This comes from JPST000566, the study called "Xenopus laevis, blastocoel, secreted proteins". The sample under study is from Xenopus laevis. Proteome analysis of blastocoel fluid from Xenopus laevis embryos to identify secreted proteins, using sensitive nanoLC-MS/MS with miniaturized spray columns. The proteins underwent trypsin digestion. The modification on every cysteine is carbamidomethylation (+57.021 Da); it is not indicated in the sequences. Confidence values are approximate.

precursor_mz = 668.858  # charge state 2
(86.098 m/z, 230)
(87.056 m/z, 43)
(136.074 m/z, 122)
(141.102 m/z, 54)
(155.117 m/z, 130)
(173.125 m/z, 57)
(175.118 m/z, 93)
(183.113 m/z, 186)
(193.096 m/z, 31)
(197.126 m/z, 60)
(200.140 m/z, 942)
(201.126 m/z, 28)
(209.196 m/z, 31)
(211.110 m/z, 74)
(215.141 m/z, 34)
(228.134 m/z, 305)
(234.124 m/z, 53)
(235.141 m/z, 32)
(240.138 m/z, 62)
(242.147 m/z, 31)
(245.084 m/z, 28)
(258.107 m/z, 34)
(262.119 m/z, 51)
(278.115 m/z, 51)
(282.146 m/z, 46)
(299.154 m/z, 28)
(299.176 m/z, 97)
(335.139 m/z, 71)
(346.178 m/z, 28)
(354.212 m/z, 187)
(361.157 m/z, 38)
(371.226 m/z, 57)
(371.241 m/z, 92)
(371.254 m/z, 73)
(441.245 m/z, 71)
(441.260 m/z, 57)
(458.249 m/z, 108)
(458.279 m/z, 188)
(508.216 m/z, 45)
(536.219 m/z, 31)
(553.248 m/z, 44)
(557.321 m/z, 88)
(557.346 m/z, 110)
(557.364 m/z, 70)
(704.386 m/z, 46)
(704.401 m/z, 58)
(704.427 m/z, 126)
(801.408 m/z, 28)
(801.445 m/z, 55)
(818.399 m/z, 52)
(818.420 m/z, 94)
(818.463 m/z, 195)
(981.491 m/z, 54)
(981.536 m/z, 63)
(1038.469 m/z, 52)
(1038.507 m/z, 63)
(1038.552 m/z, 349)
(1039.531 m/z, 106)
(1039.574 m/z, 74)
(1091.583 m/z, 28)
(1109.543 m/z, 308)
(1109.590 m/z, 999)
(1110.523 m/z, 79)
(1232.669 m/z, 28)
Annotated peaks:
175.118	y1+ +R
371.241	y3+ +PV
458.279	y4+ +S
557.346	y5+ +V
704.427	y6+ +F
818.463	y7+ +N
981.536	y8+ +Y
1038.552	y9+ +G
1109.590	y10+ +A
228.134	b2+ +NI
299.176	b3+ +A
354.212	y3-NH3+
441.245	y4-NH3+
801.445	y7-NH3+
1091.583	y10-H2O+
211.110	b2-NH3+
282.146	b3-NH3+
87.056	a1+
200.140	a2+
234.124	int. NF-CO
262.119	int. NF
278.115	int. YN
335.139	int. GYN
86.098	Imm-L/I
136.074	Imm-Y
Peptide: NIAGYNFVSPVR 0.99
Formula: C61H93N17O17 | Theoretical neutral mass: 1335.6935 Da | Explained intensity: 65% | Bonds covered: 9 of 11 | Organism: Xenopus laevis | Precursor neutral mass: 1335.701 Da | Order taken from the database: N1-I2, P10-V11